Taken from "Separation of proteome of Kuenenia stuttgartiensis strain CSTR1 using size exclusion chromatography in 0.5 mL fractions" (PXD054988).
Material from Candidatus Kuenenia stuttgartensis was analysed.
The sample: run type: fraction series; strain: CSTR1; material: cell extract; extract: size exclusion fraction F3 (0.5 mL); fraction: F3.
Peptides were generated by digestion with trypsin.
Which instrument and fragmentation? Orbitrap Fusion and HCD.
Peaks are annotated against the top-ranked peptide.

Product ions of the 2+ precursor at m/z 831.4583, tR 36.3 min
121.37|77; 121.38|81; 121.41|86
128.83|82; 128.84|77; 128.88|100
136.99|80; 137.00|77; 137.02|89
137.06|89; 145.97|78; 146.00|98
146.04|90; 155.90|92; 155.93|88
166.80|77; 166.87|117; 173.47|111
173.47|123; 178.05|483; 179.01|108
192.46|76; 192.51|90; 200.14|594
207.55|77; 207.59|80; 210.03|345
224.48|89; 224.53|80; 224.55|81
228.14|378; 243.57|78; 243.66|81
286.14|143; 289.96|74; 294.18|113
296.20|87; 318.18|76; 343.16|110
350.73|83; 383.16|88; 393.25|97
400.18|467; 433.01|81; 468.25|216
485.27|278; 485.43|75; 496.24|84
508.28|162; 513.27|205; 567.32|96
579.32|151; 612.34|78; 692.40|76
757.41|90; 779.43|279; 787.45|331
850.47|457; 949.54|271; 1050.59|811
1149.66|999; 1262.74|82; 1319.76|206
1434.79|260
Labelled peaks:
| m/z | ion |
|---|---|
| 294.18 | y2 |
| 393.25 | y3 |
| 508.28 | y4 |
| 579.32 | y5 |
| 692.40 | y6 |
| 779.43 | y7 |
| 850.47 | y8 |
| 949.54 | y9 |
| 1050.59 | y10 |
| 1149.66 | y11 |
| 1262.74 | y12 |
| 1319.76 | y13 |
| 1434.79 | y14 |
| 228.14 | b2 |
| 343.16 | b3 |
| 400.18 | b4 |
| 513.27 | b5 |
| 612.34 | b6 |
| 383.16 | b4-NH3 |
| 496.24 | b5-NH3 |
| 200.14 | a2 |
| 485.27 | a5 |
| 286.14 | internal LDG |
ID: NLDGIVTVASLADVFK
ID confidence: high, 99%
Error: -0.9 ppm
Matched intensity: 58%
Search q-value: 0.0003
Observed mass: 1660.902 Da